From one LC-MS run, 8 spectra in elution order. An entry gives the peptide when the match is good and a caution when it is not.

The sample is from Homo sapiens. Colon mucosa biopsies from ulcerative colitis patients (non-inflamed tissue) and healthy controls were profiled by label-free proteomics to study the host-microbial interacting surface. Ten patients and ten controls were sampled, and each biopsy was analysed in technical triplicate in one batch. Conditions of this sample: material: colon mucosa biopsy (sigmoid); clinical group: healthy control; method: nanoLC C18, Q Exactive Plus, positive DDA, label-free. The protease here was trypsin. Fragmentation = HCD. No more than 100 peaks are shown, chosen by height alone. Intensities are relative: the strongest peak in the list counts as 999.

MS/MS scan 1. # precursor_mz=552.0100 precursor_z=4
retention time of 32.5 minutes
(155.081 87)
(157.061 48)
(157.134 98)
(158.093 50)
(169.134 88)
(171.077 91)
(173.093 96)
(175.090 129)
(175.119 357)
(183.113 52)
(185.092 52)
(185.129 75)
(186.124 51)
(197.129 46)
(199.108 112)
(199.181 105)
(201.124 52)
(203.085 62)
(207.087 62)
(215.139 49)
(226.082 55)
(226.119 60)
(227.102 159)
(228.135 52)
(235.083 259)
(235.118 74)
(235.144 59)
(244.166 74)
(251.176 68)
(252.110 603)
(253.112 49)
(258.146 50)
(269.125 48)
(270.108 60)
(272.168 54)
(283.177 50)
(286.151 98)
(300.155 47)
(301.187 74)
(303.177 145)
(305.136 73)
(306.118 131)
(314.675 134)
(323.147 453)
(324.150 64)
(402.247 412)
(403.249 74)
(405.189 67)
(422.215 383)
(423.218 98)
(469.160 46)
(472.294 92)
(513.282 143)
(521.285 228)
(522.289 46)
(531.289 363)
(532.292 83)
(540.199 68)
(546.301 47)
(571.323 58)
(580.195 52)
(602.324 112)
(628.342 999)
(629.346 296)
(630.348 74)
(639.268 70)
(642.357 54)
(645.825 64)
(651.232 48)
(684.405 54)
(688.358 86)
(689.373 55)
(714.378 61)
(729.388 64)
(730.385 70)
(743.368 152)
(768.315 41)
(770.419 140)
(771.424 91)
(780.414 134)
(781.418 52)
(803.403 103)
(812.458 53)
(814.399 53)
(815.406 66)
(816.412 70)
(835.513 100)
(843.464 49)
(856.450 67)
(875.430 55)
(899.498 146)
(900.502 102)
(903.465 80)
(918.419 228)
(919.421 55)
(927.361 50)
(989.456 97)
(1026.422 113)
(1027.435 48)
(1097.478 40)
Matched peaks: 157.13 -> AI-CO internal | 158.09 -> y1-NH3+ | 175.12 -> y1+ | 185.13 -> AI internal | 199.11 -> PE-CO internal | 227.10 -> PE internal | 228.14 -> VQ internal | 235.08 -> b2-NH3+ | 252.11 -> b2+ | 253.11 -> b2+ isotope | 286.15 -> y2-NH3+ | 300.16 -> AID internal | 303.18 -> y2+ | 305.14 -> b3-H2O+ | 306.12 -> b3-NH3+ | 314.68 -> y5++ | 323.15 -> b3+ | 324.15 -> b3+ isotope | 402.25 -> y3+ | 403.25 -> y3+ isotope | 405.19 -> b7++ | 422.22 -> b4+ | 423.22 -> b4+ isotope | 469.16 -> GC(+57.02)HN internal | 513.28 -> y4-H2O+ | 521.29 -> b5+ | 522.29 -> b5+ isotope | 531.29 -> y4+ | 532.29 -> y4+ isotope | 628.34 -> y5+ | 629.35 -> y5+ isotope | 630.35 -> y5+ 2nd isotope | 639.27 -> b11++ | 743.37 -> y6+ | 856.45 -> y7+ | 1026.42 -> b9+
Call: NHAVVC(+57.02)QGC(+57.02)HNAIDPEVQR with an M+1 precursor (90%)
Intensity explained: 59%
Backbone bonds with an ion: 14 of 18
Species: Homo sapiens
Observed mass: 2204.011 Da (M+1 peak)

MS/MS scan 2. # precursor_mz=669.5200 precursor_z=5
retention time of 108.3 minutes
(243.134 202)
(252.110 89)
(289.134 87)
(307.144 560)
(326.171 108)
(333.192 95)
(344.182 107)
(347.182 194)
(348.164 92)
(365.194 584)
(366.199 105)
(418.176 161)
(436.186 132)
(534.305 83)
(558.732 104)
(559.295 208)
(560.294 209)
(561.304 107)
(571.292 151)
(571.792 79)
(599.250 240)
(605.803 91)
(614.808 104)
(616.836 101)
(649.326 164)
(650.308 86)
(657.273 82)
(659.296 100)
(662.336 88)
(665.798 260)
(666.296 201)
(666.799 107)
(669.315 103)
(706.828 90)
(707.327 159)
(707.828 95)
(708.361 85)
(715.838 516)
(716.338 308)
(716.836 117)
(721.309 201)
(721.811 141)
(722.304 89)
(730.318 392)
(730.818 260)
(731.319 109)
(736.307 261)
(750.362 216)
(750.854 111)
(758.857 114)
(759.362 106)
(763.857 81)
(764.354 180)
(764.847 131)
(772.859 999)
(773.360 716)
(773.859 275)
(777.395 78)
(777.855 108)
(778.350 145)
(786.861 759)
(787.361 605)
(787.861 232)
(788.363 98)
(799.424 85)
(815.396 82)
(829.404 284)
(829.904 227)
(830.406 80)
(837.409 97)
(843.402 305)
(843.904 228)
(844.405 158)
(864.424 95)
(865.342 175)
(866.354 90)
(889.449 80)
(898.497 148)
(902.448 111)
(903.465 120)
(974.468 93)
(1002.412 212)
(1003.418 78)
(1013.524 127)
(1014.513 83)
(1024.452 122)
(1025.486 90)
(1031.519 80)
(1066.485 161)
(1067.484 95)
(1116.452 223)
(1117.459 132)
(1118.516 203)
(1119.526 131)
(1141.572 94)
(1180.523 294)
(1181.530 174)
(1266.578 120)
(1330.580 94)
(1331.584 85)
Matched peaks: 243.13 -> IE internal | 252.11 -> NH internal | 289.13 -> y2-H2O+ | 307.14 -> y2+ | 326.17 -> IET-H2O internal | 344.18 -> IET internal | 347.18 -> b3-H2O+ | 348.16 -> b3-NH3+ | 365.19 -> b3+ | 366.20 -> b3+ isotope | 418.18 -> y3-H2O+ | 436.19 -> y3+ | 534.31 -> PVTHV internal | 558.73 -> y8++ | 571.29 -> b10++ | 571.79 -> b10++ isotope | 599.25 -> y4+ | 605.80 -> b11-H2O++ | 614.81 -> b11++ | 665.80 -> y10++ | 666.30 -> y10++ isotope | 666.80 -> y10++ 2nd isotope | 706.83 -> b13-H2O++ | 707.33 -> b13-NH3++ | 707.83 -> b13-NH3++ isotope | 715.84 -> b13++ | 716.34 -> b13++ isotope | 716.84 -> b13++ 2nd isotope | 721.31 -> y11-H2O++ | 721.81 -> y11-H2O++ isotope | 730.32 -> y11++ | 730.82 -> y11++ isotope | 731.32 -> y11++ 2nd isotope | 736.31 -> y5+ | 763.86 -> b14-H2O++ | 764.35 -> b14-H2O++ isotope | 772.86 -> b14++ | 773.36 -> b14++ isotope | 773.86 -> b14++ 2nd isotope | 777.86 -> y12-H2O++ | 778.35 -> y12-NH3++ | 786.86 -> y12++ | 787.36 -> y12++ isotope | 787.86 -> y12++ 2nd isotope | 788.36 -> y12++ 3rd isotope | 799.42 -> b7+ | 829.40 -> b15++ | 829.90 -> b15++ isotope | 830.41 -> b15++ 2nd isotope | 843.40 -> y13++ | 843.90 -> y13++ isotope | 844.41 -> y13++ 2nd isotope | 898.50 -> b8+ | 1002.41 -> y7+ | 1003.42 -> y7+ isotope | 1013.52 -> b9+ | 1116.45 -> y8+ | 1117.46 -> y8+ isotope | 1141.57 -> b10+ | 1330.58 -> y10+ | 1331.58 -> y10+ isotope
Call: LNHPVTHVDQSSDNIIIETLNHEHYEC(+57.02)K with an M+1 precursor (85%)
Intensity explained: 74%
Backbone bonds with an ion: 18 of 27
Species: Homo sapiens
Observed mass: 3342.564 Da (M+1 peak)

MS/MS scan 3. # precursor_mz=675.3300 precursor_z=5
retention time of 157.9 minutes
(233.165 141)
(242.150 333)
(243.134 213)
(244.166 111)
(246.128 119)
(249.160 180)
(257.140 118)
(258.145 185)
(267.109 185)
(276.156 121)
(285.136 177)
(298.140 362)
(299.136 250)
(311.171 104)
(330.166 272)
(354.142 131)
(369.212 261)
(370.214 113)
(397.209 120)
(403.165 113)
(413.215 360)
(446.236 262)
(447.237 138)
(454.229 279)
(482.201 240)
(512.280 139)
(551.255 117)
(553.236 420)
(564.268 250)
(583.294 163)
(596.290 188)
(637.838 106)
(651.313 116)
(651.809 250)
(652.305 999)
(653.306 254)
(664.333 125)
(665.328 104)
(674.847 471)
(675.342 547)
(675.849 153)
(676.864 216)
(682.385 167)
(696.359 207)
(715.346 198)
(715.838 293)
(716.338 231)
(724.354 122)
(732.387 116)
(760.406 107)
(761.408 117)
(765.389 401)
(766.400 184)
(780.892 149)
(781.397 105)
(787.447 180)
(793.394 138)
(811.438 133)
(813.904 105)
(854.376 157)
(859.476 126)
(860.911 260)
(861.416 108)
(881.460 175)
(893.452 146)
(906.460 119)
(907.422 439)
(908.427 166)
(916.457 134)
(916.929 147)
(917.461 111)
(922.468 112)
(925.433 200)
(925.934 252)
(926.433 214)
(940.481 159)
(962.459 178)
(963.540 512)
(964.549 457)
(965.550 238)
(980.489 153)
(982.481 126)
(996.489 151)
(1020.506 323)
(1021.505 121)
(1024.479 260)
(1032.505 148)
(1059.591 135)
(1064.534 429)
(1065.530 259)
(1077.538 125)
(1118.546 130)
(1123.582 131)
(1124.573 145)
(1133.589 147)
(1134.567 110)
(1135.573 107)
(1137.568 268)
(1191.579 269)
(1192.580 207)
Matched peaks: 258.15 -> y2-H2O+ | 276.16 -> y2+ | 330.17 -> LSQ(+0.98) internal | 354.14 -> b3+ | 397.21 -> y7-H2O++ | 403.17 -> IEC(+57.02) internal | 413.22 -> y3+ | 482.20 -> b4+ | 512.28 -> y4+ | 553.24 -> b5+ | 596.29 -> y11++ | 651.31 -> y12-H2O++ | 651.81 -> y12-NH3++ | 652.31 -> b6+ | 653.31 -> b6+ isotope | 682.39 -> y6+ | 715.35 -> y13-H2O++ | 715.84 -> y13-NH3++ | 716.34 -> y13-NH3++ isotope | 724.35 -> y13++ | 765.39 -> b7+ | 780.89 -> y14++ | 781.40 -> y14++ isotope | 811.44 -> y7+ | 860.91 -> y15++ | 861.42 -> y15++ isotope | 893.45 -> b8+ | 916.93 -> y16-NH3++ | 922.47 -> y8-H2O+ | 925.43 -> y16++ | 925.93 -> y16++ isotope | 926.43 -> y16++ 2nd isotope | 940.48 -> y8+ | 962.46 -> b9-H2O+ | 980.49 -> b9+ | 1032.51 -> y18++ | 1077.54 -> y9+ | 1134.57 -> y10+ | 1135.57 -> y10+ isotope | 1191.58 -> y11+ | 1192.58 -> y11+ isotope
Call: SEHQAVLQSLSQ(+0.98)TIEC(+57.02)LQQGGHEEGLVHEK (55%); alternatively SEHQAVLQSLSQTIEC(+57.02)LQQGGHEEGLVHEK with an M+1 precursor (40%)
Either deamidation, or the instrument picked a heavier isotope.
Species: Homo sapiens
Observed mass: 3371.614 Da

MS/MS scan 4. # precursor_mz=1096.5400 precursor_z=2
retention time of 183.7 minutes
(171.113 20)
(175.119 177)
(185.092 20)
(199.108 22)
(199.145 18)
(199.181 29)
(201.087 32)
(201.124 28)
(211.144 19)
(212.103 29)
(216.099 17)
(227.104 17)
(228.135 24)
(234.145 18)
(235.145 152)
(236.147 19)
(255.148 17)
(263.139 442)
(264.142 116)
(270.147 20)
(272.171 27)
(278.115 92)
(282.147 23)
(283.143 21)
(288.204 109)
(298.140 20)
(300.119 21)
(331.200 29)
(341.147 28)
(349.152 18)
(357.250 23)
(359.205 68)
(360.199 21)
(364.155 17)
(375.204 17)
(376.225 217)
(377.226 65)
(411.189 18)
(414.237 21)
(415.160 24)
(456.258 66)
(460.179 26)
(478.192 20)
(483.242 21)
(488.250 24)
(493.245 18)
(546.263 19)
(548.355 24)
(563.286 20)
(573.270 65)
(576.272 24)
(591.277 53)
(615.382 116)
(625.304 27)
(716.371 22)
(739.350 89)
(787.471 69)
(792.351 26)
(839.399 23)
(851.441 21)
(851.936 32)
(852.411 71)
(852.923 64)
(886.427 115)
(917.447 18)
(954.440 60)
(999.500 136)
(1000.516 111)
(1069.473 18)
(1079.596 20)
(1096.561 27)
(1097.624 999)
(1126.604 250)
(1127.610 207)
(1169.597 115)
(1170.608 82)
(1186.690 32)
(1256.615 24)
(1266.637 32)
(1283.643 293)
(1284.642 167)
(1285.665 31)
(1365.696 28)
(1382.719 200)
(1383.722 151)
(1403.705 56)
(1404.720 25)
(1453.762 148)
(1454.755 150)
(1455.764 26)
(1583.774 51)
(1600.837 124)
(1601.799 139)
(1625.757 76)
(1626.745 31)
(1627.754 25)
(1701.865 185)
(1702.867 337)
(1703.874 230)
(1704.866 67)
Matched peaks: 175.12 -> y1+ | 201.09 -> b2+ | 255.15 -> y2-NH3+ | 272.17 -> y2+ | 349.15 -> AYN internal | 359.21 -> y3+ | 364.16 -> b3+ | 375.20 -> NLF internal | 460.18 -> b4-H2O+ | 478.19 -> b4+ | 488.25 -> y4+ | 563.29 -> a5+ | 573.27 -> b5-H2O+ | 591.28 -> b5+ | 625.30 -> y5+ | 739.35 -> y6+ | 792.35 -> b7-NH3+ | 886.43 -> y7+ | 999.50 -> y8+ | 1169.60 -> y10+ | 1170.61 -> y10+ isotope | 1266.64 -> y11-NH3+ | 1283.64 -> y11+ | 1284.64 -> y11+ isotope | 1365.70 -> y12-NH3+ | 1382.72 -> y12+ | 1383.72 -> y12+ isotope | 1453.76 -> y13+ | 1454.76 -> y13+ isotope | 1455.76 -> y13+ 2nd isotope | 1583.77 -> y14-NH3+ | 1600.84 -> y14+
Call: EAYNLFAVNGILFNHESPR with an M+1 precursor (90%)
Intensity explained: 32%
Backbone bonds with an ion: 16 of 18
Species: Homo sapiens
Observed mass: 2191.065 Da (M+1 peak)

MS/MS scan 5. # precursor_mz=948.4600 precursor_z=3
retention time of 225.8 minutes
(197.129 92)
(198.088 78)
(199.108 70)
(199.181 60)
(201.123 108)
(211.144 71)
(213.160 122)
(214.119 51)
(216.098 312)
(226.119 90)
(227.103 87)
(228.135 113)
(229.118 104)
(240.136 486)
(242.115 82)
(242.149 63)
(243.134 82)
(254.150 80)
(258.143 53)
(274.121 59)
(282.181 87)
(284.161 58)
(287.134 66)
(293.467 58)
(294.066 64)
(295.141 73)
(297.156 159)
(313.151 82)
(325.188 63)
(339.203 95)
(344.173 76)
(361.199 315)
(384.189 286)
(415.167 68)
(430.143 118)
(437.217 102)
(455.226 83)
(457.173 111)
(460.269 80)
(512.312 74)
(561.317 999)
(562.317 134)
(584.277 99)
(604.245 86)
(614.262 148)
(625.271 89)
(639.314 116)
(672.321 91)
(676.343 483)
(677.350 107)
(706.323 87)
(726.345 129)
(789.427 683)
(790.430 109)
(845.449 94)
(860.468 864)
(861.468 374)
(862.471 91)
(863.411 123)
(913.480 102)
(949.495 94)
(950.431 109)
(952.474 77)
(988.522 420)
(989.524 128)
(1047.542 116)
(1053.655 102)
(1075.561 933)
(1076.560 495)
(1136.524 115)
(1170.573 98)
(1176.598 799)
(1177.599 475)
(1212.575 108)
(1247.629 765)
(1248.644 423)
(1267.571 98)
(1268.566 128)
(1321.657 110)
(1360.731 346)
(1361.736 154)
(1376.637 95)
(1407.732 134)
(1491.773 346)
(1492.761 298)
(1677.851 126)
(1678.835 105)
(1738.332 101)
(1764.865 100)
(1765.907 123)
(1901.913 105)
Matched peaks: 198.09 -> b3-H2O+ | 201.12 -> TV internal | 216.10 -> b3+ | 226.12 -> GAP internal | 228.14 -> QV internal | 229.12 -> LD internal | 240.14 -> APA internal | 274.12 -> SW internal | 287.13 -> SQA internal | 295.14 -> b4-H2O+ | 297.16 -> GAPA internal | 313.15 -> b4+ | 344.17 -> y2-NH3+ | 361.20 -> y2+ | 384.19 -> b5+ | 437.22 -> b6-H2O+ | 455.23 -> b6+ | 460.27 -> y3+ | 561.32 -> y4+ | 562.32 -> y4+ isotope | 676.34 -> y5+ | 677.35 -> y5+ isotope | 789.43 -> y6+ | 790.43 -> y6+ isotope | 860.47 -> y7+ | 861.47 -> y7+ isotope | 862.47 -> y7+ 2nd isotope | 988.52 -> y8+ | 989.52 -> y8+ isotope | 1075.56 -> y9+ | 1076.56 -> y9+ isotope | 1176.60 -> y10+ | 1177.60 -> y10+ isotope | 1247.63 -> y11+ | 1360.73 -> y12+ | 1361.74 -> y12+ isotope | 1491.77 -> y13+ | 1677.85 -> y14+ | 1764.87 -> y15+ | 1901.91 -> y16+
Call: SGAPAAGSDQVHSWMLATSQALDTVWR with an M+1 precursor (90%)
Intensity explained: 69%
Backbone bonds with an ion: 19 of 26
Species: Homo sapiens
Observed mass: 2842.358 Da (M+1 peak)

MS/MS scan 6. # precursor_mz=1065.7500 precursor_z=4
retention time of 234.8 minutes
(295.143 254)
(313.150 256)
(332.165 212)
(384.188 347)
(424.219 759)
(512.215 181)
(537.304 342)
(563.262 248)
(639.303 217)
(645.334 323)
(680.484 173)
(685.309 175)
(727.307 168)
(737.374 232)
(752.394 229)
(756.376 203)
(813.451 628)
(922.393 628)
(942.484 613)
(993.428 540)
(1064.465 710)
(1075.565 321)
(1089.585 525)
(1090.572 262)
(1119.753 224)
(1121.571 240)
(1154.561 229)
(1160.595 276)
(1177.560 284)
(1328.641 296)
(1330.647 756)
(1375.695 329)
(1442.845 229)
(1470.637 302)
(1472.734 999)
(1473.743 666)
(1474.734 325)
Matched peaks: 313.15 -> PSQ internal | 332.17 -> b3+ | 384.19 -> PSQA internal | 424.22 -> y3+ | 537.30 -> y4+ | 645.33 -> b6+ | 813.45 -> y6+ | 942.48 -> y7+ | 1160.60 -> y9+ | 1375.70 -> y11+ | 1472.73 -> y12+ | 1473.74 -> y12+ isotope | 1474.73 -> y12+ 2nd isotope
Call: MLSLAEQQLVDC(+57.02)AQDFNNHGC(+57.02)QGGLPSQAFEYILYNK with an M+1 precursor (85%)
Intensity explained: 44%
Backbone bonds with an ion: 9 of 36
Species: Homo sapiens
Observed mass: 4258.971 Da (M+1 peak)

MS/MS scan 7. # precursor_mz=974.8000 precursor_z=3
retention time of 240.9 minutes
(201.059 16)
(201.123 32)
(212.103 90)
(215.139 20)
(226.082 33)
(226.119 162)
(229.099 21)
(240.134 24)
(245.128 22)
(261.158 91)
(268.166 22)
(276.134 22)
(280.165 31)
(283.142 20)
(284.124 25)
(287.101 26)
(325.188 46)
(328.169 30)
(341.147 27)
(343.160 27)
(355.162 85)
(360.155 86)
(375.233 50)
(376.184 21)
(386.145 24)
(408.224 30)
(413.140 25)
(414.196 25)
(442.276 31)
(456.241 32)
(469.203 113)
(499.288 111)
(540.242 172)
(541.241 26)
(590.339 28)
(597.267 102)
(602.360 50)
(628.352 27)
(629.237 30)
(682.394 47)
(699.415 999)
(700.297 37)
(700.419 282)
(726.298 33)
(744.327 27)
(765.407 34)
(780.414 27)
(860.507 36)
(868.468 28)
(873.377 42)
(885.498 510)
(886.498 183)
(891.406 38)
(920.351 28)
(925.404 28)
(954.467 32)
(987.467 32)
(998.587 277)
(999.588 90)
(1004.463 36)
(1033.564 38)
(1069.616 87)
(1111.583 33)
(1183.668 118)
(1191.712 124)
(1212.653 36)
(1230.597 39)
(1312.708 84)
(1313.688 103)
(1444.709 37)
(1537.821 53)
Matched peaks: 201.12 -> TV internal | 212.10 -> PN internal | 215.14 -> LT internal | 226.12 -> PQ internal | 287.10 -> GGGD internal | 325.19 -> PNL internal | 355.16 -> PQE internal | 375.23 -> y3+ | 413.14 -> b6-H2O+ | 469.20 -> PQEN internal | 540.24 -> PQENA internal | 541.24 -> PQENA internal isotope | 597.27 -> b8-H2O+ | 602.36 -> y5+ | 682.39 -> y6-NH3+ | 699.42 -> y6+ | 700.42 -> y6+ isotope | 726.30 -> b9-H2O+ | 744.33 -> b9+ | 868.47 -> y7-NH3+ | 873.38 -> b10-H2O+ | 885.50 -> y7+ | 886.50 -> y7+ isotope | 891.41 -> b10+ | 998.59 -> y8+ | 999.59 -> y8+ isotope | 1004.46 -> b11+ | 1069.62 -> y9+ | 1183.67 -> y10+ | 1312.71 -> y11+ | 1537.82 -> y13+
Call: GSGGGDALEFLGYC(+57.02)PQENALWPNLTVR with an M+1 precursor (90%)
Intensity explained: 72%
Backbone bonds with an ion: 12 of 26
Species: Homo sapiens
Observed mass: 2921.378 Da (M+1 peak)

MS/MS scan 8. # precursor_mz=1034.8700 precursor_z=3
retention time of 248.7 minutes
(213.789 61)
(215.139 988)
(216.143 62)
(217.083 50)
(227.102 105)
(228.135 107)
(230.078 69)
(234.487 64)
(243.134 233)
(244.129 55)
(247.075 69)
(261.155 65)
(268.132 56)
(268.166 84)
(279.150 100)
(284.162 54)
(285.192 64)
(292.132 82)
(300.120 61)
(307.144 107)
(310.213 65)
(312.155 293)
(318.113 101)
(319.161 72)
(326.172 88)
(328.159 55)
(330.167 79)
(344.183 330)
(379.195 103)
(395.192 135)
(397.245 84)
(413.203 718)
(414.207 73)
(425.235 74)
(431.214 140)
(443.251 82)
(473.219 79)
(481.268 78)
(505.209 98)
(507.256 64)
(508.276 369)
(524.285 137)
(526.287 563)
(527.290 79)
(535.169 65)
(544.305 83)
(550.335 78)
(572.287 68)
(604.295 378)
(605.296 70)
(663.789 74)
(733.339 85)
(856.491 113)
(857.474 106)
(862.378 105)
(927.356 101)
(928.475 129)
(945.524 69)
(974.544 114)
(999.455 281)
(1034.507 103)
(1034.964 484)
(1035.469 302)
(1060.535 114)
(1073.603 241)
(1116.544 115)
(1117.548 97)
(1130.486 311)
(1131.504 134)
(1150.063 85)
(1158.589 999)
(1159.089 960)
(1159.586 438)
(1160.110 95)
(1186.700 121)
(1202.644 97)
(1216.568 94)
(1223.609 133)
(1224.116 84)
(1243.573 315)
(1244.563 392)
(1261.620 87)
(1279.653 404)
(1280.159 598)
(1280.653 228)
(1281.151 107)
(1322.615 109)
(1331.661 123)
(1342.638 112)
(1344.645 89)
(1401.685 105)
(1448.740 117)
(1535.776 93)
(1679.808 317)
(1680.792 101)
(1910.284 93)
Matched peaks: 215.14 -> b2+ | 216.14 -> b2+ isotope | 217.08 -> ES internal | 227.10 -> EP internal | 243.13 -> IE internal | 268.17 -> PVA internal | 312.16 -> IES-H2O internal | 319.16 -> y3+ | 326.17 -> b3-H2O+ | 330.17 -> IES internal | 344.18 -> b3+ | 413.20 -> b4-H2O+ | 414.21 -> b4-H2O+ isotope | 431.21 -> b4+ | 443.25 -> IESI internal | 524.29 -> PVAQQ internal | 526.29 -> b5-H2O+ | 527.29 -> b5-H2O+ isotope | 544.31 -> b5+ | 604.30 -> y6+ | 605.30 -> y6+ isotope | 733.34 -> y7+ | 862.38 -> y8+ | 999.46 -> y9+ | 1060.54 -> y19++ | 1130.49 -> y10+ | 1150.06 -> y21-NH3++ | 1158.59 -> y21++ | 1159.09 -> y21++ isotope | 1159.59 -> y21++ 2nd isotope | 1243.57 -> y11+ | 1279.65 -> y23++ | 1280.16 -> y23++ isotope | 1280.65 -> y23++ 2nd isotope | 1281.15 -> y23++ 3rd isotope | 1342.64 -> y12+ | 1679.81 -> y15+
Call: TIESILEPVAQQISHLVIMHEEGEVDGK with an M+1 precursor (90%)
Intensity explained: 60%
Backbone bonds with an ion: 15 of 27
Species: Homo sapiens
Observed mass: 3101.588 Da (M+1 peak)